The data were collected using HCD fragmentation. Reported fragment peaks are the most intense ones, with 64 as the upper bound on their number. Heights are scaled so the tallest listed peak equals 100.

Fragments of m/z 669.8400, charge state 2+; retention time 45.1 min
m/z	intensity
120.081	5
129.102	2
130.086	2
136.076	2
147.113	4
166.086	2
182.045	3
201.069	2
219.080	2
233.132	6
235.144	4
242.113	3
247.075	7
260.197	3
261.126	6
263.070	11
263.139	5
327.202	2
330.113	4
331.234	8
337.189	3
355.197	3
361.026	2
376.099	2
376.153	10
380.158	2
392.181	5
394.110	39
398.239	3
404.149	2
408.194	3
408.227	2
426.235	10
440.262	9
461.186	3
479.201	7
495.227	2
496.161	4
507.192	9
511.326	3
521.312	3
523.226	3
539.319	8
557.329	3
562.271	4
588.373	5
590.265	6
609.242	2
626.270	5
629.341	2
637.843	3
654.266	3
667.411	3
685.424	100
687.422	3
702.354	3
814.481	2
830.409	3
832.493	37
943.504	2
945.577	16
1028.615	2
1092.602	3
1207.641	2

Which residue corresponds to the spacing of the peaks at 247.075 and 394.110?
Subtraction gives 147.035, which matches the residue mass of methionine (M) with oxidation (147.035).

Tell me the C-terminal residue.
Residue: lysine (K).

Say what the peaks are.
  147.113 y1 +K
  260.197 y2 +L
  331.234 y3 +A
  588.373 y6 +GSI
  685.424 y7 +P
  832.493 y8 +F
  945.577 y9 +L
  1207.641 y11 +DM[Oxidation]
  247.075 b2 +MD
  394.110 b3 +M[Oxidation]
  507.192 b4 +L
  654.266 b5 +F
  129.102 y1-H2O
  130.086 y1-NH3
  667.411 y7-H2O
  814.481 y8-H2O
  1028.615 y10-CH4SO
  330.113 b3-CH4SO
  376.099 b3-H2O
  590.265 b5-CH4SO
  219.080 a2
  479.201 a4
  626.270 a5
  637.843 prec-CH4SO++
  233.132 internal M[Oxidation]L-CO
  242.113 internal PGS
  261.126 internal M[Oxidation]L
  263.070 internal DM[Oxidation]
  355.197 internal PGSI
  376.153 internal DM[Oxidation]L
  408.194 internal M[Oxidation]LF
  426.235 internal PGSIA
  523.226 internal DM[Oxidation]LF
  539.319 internal PGSIAL
  120.081 F immonium

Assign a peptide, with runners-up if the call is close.
MDM[Oxidation]LFPGSIALK
Certainty: 90%

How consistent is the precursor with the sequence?
The calculated m/z is 669.8434, so the error is -5.1 ppm.

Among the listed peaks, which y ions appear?
y1, y2, y3, y6, y7, y8, y9 and y11.

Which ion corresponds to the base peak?
For m/z 685.424, the assignment is y7: the last 7 residues (PGSIALK), charge 1+.